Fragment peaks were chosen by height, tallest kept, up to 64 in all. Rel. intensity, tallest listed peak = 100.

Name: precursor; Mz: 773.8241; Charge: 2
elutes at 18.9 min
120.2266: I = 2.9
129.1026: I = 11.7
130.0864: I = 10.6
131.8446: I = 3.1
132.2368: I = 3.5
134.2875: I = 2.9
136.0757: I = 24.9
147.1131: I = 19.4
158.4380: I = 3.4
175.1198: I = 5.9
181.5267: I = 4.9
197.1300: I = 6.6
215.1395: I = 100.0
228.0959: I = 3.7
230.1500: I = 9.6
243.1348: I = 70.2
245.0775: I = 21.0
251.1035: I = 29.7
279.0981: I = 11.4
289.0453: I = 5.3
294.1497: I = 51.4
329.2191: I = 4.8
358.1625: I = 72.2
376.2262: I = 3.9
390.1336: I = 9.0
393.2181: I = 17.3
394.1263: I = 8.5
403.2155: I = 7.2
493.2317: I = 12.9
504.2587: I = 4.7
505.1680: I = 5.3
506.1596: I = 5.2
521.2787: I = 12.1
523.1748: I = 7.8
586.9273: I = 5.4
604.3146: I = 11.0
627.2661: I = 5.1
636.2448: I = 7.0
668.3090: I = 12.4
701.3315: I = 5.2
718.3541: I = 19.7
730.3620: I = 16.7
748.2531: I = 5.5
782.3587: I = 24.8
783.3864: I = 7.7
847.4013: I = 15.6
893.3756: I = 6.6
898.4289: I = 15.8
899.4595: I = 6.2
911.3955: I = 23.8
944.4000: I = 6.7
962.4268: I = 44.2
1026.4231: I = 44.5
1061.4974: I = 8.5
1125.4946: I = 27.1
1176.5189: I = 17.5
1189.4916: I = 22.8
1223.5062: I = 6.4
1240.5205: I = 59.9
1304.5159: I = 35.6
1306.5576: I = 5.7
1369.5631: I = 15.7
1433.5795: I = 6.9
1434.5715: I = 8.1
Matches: {"IEDYDENM[Oxidation]QVM[Oxidation]K": "99%"}
Mods: oxidation on M8 and oxidation on M11
Formula: C63H99N15O26S2
Matched intensity: 81%
Species: Drosophila melanogaster
Stretches of unproven order: none
Peak identities: a2 = 215.1395, b3 = 358.1625, b2 = 243.1348, y10-CH4SO = 1240.5205, y2 = 294.1497, y8 = 1026.4231, y8-CH4SO = 962.4268, y10 = 1304.5159, internal-DY-CO = 251.1035, y9-CH4SO = 1125.4946, Y immonium = 136.0757, y6 = 782.3587, y7 = 911.3955, y9 = 1189.4916, internal-ED = 245.0775, y6-CH4SO = 718.3541, y1 = 147.1131, y3 = 393.2181, y11-CH4SO = 1369.5631, y7-CH4SO = 847.4013, y5 = 668.3090, y4 = 521.2787, y1-H2O = 129.1026, internal-DY = 279.0981, y5-CH4SO = 604.3146, y1-NH3 = 130.0864, y2-CH4SO = 230.1500, internal-DYD = 394.1263, y11 iso1 = 1434.5715, b5 = 636.2448, y11 = 1433.5795, y7-H2O = 893.3756, internal-DENM[Oxidation] = 506.1596, y3-CH4SO = 329.2191, y4-NH3 = 504.2587

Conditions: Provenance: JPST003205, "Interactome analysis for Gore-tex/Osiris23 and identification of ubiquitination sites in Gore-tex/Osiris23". The sample is from Drosophila melanogaster. Experimental condition: strain: Schneider 2 (S2) cells; material: cultured cells; medium: Sf-900II serum-free medium. Cleaved with trypsin.